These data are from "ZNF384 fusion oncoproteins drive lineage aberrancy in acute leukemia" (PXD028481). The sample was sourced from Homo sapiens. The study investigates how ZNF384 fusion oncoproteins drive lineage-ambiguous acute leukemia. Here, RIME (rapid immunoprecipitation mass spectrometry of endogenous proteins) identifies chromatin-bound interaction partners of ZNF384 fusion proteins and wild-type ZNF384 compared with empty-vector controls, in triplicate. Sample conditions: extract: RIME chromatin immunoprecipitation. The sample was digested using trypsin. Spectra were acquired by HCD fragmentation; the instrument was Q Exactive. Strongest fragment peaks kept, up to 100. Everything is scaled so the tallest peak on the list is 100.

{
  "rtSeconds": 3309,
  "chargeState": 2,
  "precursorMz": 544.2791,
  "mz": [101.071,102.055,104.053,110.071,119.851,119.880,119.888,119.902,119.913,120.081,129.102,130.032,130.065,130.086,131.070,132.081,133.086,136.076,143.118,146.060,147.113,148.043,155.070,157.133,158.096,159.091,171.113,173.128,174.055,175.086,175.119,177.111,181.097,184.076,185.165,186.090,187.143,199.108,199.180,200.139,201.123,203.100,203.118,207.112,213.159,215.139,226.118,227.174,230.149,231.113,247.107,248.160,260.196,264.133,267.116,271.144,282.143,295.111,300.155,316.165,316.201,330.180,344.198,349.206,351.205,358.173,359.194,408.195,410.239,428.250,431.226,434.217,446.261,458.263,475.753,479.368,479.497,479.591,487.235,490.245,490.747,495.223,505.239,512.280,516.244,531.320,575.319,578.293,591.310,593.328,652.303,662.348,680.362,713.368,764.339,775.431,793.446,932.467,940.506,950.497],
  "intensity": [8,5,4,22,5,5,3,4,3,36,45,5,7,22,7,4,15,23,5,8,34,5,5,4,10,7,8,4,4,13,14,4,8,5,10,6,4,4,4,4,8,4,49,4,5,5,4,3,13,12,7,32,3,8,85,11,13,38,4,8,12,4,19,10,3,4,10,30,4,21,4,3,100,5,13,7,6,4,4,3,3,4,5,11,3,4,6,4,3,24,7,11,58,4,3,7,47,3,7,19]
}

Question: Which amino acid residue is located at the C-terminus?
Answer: K (lysine).

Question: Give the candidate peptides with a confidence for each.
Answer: M(ox)FLSFPTTK, 99%

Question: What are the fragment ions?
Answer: 446.261 is y4, 267.116 is a2, 680.362 is y6, 793.446 is y7, 129.102 is y1-H2O, 295.111 is b2, 120.081 is imm(F), 147.113 is y1, 248.160 is y2, 408.195 is b3, 593.328 is y5, 130.086 is y1-NH3, 428.250 is y4-H2O, 344.198 is b3-CH4SO, 230.149 is y2-H2O, 282.143 is PTT-H2O internal, 231.113 is b2-CH4SO, 662.348 is y6-H2O, 512.280 is precursor-CH4SO²⁺, 349.206 is y3, 181.097 is PT-H2O internal, 171.113 is PT-CO internal, 201.123 is LS internal, 940.506 is y8, 775.431 is y7-H2O, 575.319 is y5-H2O, 173.128 is LS-CO internal, 300.155 is PTT internal, 199.108 is PT internal, 578.293 is b5-CH4SO, 104.053 is imm(M), 495.223 is b4, 431.226 is b4-CH4SO

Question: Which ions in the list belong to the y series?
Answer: y1, y2, y3, y4, y5, y6, y7 and y8.

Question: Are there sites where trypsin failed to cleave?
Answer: Missed sites: 0.